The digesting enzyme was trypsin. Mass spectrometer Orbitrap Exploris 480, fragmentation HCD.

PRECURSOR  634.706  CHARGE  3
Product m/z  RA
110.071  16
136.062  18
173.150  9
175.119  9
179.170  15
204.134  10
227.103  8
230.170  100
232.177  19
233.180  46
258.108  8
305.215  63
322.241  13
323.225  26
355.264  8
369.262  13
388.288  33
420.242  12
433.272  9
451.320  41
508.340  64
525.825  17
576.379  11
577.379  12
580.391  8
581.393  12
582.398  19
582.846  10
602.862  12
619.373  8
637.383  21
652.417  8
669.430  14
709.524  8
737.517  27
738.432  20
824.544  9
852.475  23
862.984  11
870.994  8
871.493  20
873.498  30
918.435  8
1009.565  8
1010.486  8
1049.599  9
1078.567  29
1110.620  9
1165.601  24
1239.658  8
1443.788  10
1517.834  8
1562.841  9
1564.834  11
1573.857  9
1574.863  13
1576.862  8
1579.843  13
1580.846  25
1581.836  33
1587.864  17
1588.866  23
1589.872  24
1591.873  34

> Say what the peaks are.
y1 451.32
y2 508.34
y3 637.38
y4 738.43
y5 852.48
y7 1078.57
y8 1165.60
b1 737.52
b1(2+) 369.26
b2 824.54
b4(2+) 525.83
b5(2+) 582.85
y3-H2O 619.37
a1 709.52
tag ion 305.22

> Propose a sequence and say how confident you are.
1. (tmtpro)-K(tmtpro)SPENTEGK(tmtpro) - confident